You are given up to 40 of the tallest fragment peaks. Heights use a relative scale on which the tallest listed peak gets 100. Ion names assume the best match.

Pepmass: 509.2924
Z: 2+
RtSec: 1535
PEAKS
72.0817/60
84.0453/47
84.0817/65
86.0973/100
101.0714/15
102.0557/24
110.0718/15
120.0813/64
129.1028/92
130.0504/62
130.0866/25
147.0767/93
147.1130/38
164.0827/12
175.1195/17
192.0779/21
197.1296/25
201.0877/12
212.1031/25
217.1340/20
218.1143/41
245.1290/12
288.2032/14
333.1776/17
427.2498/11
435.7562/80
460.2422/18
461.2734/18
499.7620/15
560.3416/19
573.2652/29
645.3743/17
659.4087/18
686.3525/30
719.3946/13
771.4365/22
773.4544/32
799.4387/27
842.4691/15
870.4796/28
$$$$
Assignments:
147.11: y1 +K
333.18: y3 +GE
461.27: y4 +K
560.34: y5 +V
659.41: y6 +V
773.45: y7 +N
435.76: y8 2+ +P
245.13: b2 +FP
129.10: y1-H2O
130.09: y1-NH3
217.13: a2
72.08: immonium V
84.05: immonium E-H2O
84.08: immonium K-NH3
102.06: immonium E
120.08: immonium F
Potential peptides:
  FPNVVKGEK: near certain, 99%
Elemental formula: C47H76N12O13; Monoisotopic mass: 1016.5655 Da; Matched intensity: 48%; Backbone bonds with an ion: 7 of 8; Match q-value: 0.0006; Source protein: Tropomodulin-3 (Tmod3, Q9JHJ0); Location: 164-172; Protein's organism: Mus musculus; Residues the ladder does not order: G7-E8

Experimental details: The sample was obtained from Mus musculus. Biotinylated lnc-GD2H RNA pulldown from C2C12 protein extract with streptavidin magnetic beads; SDS-PAGE, Coomassie-stained differential band excised, in-gel digestion; LC-MS/MS on Q Exactive; UniProt search. The sample: strain: C2C12; material: myoblast cell protein extract; treatment: biotinylated lnc-GD2H RNA pulldown; extract: streptavidin RNA pulldown, excised gel band. Enzyme: trypsin. Data were collected on Q Exactive.